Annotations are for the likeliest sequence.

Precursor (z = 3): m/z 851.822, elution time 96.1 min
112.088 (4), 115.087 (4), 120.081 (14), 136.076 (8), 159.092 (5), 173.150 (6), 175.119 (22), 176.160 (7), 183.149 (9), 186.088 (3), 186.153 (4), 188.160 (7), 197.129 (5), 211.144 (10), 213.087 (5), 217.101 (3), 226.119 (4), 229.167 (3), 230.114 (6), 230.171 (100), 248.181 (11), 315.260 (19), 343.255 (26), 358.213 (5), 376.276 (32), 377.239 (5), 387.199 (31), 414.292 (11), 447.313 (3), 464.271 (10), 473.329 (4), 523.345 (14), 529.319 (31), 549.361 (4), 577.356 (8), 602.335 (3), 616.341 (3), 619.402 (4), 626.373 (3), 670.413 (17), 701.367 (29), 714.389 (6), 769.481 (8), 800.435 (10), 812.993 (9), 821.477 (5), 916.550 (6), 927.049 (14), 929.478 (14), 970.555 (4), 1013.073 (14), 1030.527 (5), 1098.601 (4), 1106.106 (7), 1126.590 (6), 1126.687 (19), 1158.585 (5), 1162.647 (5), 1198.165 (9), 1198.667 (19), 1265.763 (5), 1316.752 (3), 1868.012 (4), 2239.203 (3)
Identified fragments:
376.276	y1
523.345	y2
670.413	y3
769.481	y4
916.550	y5
1126.687	y7
812.993	y11^2
927.049	y13^2
1013.073	y15^2
1106.106	y17^2
343.255	b1
414.292	b2
529.319	b3
701.367	b5
800.435	b6
929.478	b7
1030.527	b8
1158.585	b9
714.389	b11^2
1265.763	y8-17
315.260	a1
183.149	internal PL-28
211.144	internal PL
230.114	internal TQ
358.213	internal PLF
112.088	imm(R-17)
120.081	imm(F)
230.171	intact tag
Possible identities:
1) [TMT6plex]-LADGDVETQLRPLFVFFK[TMT6plex] | 99%
Elemental formula: C115[13C]8H191N25[15N]2O31
Observed mass: 2552.444 Da
Order not fixed by the main ion series: G4-D5, L10-R11, P12-L13
Another precursor seems to contribute: [TMT6plex]-FSLPFPLVADPDR [z=2] - y1 175.119, y3 387.199, b2 464.271, b3 577.356, b5 821.477, y10 1126.590, b10 1316.752

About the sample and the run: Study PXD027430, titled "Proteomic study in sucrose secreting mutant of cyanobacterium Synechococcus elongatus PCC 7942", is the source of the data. This one is from Synechococcus elongatus PCC 7942 = FACHB-805. Sample conditions: strain: PCC 7942. Enzymatic digestion was performed using trypsin. Measurements were performed with Q Exactive HF as the instrument.